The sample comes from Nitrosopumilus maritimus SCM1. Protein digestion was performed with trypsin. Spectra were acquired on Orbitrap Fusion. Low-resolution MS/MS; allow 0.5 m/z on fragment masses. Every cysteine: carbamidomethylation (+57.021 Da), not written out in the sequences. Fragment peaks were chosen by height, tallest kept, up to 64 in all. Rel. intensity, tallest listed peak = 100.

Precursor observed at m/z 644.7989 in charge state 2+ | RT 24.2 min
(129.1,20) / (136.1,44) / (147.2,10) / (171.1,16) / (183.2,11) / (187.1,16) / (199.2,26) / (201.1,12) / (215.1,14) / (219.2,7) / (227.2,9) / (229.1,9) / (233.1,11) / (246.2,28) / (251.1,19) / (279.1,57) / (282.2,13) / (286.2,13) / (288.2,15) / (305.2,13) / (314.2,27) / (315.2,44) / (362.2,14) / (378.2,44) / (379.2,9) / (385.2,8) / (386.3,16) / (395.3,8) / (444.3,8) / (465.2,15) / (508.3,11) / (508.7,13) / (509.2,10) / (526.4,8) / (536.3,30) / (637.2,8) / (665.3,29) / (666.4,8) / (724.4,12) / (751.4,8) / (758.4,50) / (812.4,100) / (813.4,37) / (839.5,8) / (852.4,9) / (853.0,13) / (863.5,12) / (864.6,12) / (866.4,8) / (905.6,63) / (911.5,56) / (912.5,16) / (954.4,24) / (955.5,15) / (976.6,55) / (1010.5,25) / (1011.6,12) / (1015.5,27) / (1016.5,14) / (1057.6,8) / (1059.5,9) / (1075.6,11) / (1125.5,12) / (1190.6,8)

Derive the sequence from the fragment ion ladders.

The precursor ion at m/z 644.7989 carries charge 2+, so its neutral mass is 1287.583 Da.

y series (read from the C-terminus; start 19.018, water plus a proton):
y1 147.2: +128.2 = K/Q
y3 305.2: +158.0 = a mass that would fit A + S, or G + T
y4 465.2: +160.0 = C(+57.02)
y5 536.3: +71.1 = A
y6 665.3: +129.0 = E
y7 812.4: +147.1 = F
y8 911.5: +99.1 = V
y9 1010.5: +99.0 = V
y10 1125.5: +115.0 = D
Step from the last y ion to MH+: 163.1 = Y

Reading from the N-terminal end, the b series starts at a proton (1.007):
b2 279.1: +278.1 = a mass that would fit D + Y, or F + M, or M + M(+15.99)
b3 378.2: +99.1 = V

Putting the steps together: YDVVFEAC{158.0}(K/Q). This is not a full sequence.

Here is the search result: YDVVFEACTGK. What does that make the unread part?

158.0 Da is TG, whose residues add up to 158.069.
Peptide mass: 1287.581 Da (calculated).

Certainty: 0.99
Peaks accounted for:
y7: 812.4
b2: 279.1
y8: 911.5
b3: 378.2
y7 iso1: 813.4
y5: 536.3
y6: 665.3
y9: 1010.5
y1-H2O: 129.1
a2: 251.1
y8 iso1: 912.5
y2-NH3: 187.1
y3-NH3: 288.2
y4: 465.2
y3: 305.2
y10: 1125.5
y9 iso1: 1011.6
y1: 147.2
b3 iso1: 379.2
a9: 1057.6
y6 iso1: 666.4